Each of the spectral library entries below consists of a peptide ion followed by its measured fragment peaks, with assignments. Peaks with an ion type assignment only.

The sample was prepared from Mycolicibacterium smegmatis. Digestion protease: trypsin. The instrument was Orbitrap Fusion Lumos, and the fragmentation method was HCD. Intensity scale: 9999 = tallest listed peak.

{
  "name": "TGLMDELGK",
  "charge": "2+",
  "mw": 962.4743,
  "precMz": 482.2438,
  "peakList": {"692.324": [9999, "y6"], "159.076": [7607, "b2"], "561.286": [5668, "y5"], "129.102": [4814, "y1-18"], "805.405": [3781, "y7"], "862.427": [3696, "y8"], "204.133": [3054, "y2"], "147.112": [2983, "y1"], "272.159": [2937, "b3"], "317.216": [2700, "y3"]}
}
How sure: 0.99